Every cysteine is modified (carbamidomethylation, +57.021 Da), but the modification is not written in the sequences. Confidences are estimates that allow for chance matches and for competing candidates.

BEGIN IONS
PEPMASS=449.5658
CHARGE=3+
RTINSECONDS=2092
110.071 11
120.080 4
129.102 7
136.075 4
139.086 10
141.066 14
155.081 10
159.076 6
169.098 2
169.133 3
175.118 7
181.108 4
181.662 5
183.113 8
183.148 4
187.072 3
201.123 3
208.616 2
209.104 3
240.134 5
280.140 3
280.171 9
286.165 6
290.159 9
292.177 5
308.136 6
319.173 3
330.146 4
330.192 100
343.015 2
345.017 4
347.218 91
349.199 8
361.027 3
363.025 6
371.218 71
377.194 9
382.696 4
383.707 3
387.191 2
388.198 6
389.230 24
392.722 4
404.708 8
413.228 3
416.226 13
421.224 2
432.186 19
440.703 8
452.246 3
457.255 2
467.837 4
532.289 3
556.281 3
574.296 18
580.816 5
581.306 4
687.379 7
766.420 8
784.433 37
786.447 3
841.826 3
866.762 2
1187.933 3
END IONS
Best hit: ADPAAHPLGTPSGR
Estimated confidence: near certain
Modifications: none | Calculated monoisotopic mass: 1345.6739 Da | Mass error: +1.3 ppm | Explained intensity: 23% | From protein: Probable biotin sulfoxide reductase BisC (BDS reductase) (BSO reductase) (bisC, O06817) | Residues: 571-584 | Neutral mass: 1345.676 Da
Assignments:
mz,ion
784.43,y8
574.30,y6
416.23,y4
110.07,imm(H)
377.19,PAAH internal
766.42,y8-H2O
175.12,y1
687.38,y7
159.08,a2
580.82,y12²⁺
240.13,PAA internal
392.72,y8²⁺
532.29,y11²⁺
556.28,y6-H2O
187.07,b2
452.25,y9-H2O²⁺
280.14,AAH internal
319.17,y3
208.62,y4²⁺

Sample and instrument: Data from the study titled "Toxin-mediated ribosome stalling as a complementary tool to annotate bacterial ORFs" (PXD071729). The material is from Mycobacterium tuberculosis H37Rv. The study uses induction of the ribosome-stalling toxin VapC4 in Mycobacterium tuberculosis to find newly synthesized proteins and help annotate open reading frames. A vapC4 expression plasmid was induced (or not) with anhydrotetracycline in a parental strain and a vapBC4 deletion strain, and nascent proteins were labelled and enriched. Digestion was done with trypsin. Instrument | Orbitrap Eclipse.